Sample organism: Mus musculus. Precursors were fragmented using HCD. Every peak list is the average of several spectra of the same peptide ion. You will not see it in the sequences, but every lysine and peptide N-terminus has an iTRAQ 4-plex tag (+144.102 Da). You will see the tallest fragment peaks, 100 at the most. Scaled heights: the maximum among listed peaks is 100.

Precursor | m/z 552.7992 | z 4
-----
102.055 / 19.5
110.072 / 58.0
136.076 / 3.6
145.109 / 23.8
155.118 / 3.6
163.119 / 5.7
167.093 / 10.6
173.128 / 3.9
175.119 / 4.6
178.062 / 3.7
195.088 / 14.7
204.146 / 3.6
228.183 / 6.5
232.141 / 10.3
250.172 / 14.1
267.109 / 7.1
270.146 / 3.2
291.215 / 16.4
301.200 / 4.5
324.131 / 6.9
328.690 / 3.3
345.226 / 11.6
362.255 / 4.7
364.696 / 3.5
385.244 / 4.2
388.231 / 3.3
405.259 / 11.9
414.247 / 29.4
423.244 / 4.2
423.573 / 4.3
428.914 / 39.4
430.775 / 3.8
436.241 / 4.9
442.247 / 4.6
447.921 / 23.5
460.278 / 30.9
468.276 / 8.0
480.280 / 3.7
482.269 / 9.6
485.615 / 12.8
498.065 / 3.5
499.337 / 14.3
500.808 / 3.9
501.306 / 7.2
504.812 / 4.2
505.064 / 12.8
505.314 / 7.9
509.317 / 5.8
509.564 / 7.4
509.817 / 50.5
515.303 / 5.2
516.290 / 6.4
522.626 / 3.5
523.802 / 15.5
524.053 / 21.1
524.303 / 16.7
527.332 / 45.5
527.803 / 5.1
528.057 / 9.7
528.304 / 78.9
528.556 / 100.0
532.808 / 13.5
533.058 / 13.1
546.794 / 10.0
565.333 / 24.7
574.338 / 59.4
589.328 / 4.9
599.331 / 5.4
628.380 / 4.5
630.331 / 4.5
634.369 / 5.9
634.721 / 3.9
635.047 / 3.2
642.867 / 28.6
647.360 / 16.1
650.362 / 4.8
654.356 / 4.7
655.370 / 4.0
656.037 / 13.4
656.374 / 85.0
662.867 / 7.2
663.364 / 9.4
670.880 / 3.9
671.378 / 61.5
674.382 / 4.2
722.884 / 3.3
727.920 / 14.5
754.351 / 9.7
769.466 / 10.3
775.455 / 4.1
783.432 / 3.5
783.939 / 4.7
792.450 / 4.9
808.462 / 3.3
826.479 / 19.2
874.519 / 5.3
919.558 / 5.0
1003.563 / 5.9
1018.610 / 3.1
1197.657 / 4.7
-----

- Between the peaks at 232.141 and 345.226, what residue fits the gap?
  The step is 113.085; leucine or isoleucine (L/I) has residue mass 113.084 and matches it.

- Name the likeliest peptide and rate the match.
  SLS[Phospho]IEIGHEVKNQNK (prob. 99%)

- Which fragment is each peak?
  528.556 = prec-H3PO4^4 isotope; 656.374 = b5-H3PO4; 528.304 = prec-H3PO4^4; 671.378 = y9^2; 574.338 = y7^2; 110.072 = imm(H); 509.817 = y6^2; 527.332 = b4-H3PO4; 428.914 = y8^3; 460.278 = y5^2; 414.247 = b3-H3PO4; 642.867 = y8^2; 565.333 = y7-H2O^2; 145.109 = cleaved tag; 447.921 = y9^3; 102.055 = imm(E); 826.479 = b7-H3PO4; 291.215 = y1; 647.360 = y4; 195.088 = int(GH); 727.920 = y10^2; 485.615 = y10^3; 405.259 = y2; 345.226 = b2; 167.093 = int(GH-CO); 232.141 = b1; 546.794 = b9-H3PO4^2; 754.351 = b5; 482.269 = b8-H3PO4^2; 663.364 = y9-NH3^2 isotope; 501.306 = y6-NH3^2; 662.867 = y9-NH3^2; 267.109 = int(HE); 324.131 = int(GHE); 516.290 = y3-NH3; 515.303 = y3-H2O; 919.558 = y5; 783.939 = y11-H2O^2 isotope; 630.331 = y4-NH3; 204.146 = a1; 783.432 = y11-H2O^2; 388.231 = y2-NH3

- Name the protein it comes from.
  BET1 homolog (Bet1, O35623), residues 48 to 62.

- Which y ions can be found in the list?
  y1, y2, y4, y5, y6, y7, y8, y9 and y10.

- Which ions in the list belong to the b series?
  b1, b2 and b5.

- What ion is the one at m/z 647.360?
  m/z 647.360 is labelled y4, which refers to the last 4 residues (NQNK), charge 1+.